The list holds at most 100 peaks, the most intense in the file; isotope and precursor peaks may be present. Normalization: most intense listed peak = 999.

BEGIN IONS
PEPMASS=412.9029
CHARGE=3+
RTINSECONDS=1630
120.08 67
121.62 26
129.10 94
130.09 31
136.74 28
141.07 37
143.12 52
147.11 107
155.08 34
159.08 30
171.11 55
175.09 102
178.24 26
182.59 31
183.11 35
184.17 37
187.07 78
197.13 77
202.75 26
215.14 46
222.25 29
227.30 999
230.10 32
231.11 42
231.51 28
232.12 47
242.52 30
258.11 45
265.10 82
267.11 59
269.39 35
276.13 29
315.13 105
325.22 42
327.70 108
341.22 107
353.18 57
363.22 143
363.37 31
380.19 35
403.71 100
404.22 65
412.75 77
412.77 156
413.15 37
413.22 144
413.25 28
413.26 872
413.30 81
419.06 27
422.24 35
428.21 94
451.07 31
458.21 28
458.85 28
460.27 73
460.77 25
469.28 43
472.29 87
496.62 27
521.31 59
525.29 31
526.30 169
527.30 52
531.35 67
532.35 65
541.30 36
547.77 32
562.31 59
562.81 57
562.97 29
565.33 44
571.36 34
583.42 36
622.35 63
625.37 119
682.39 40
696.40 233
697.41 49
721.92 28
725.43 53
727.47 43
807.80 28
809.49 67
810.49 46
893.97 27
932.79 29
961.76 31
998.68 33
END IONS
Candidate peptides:
1) LGEQIAVIHEK, probability 0.99
Modifications: none; Chemical formula: C55H93N15O17; Explained intensity: 23%; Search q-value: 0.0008; Protein's organism: Homo sapiens; Stretches of unproven order: I8-E10
Labelled peaks:
147.11	y(1)
526.30	y(4)
625.37	y(5)
696.40	y(6)
809.49	y(7)
469.28	y(8)++
562.31	y(10)++
171.11	b(2)
428.21	b(4)
541.30	b(5)
129.10	y(1)-H2O
130.09	y(1)-NH3
460.27	y(8)-H2O++
143.12	a(2)
315.13	int(GEQ)
380.19	int(IHE)
527.30	y(4) iso1
562.81	y(10)++ iso1
697.41	y(6) iso1
810.49	y(7) iso1

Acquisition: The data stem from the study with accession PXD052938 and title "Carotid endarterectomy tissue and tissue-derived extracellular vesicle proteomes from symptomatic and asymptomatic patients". The origin of the sample is Homo sapiens. The proteins underwent trypsin digestion. Acquisition: HCD on Orbitrap Exploris 480.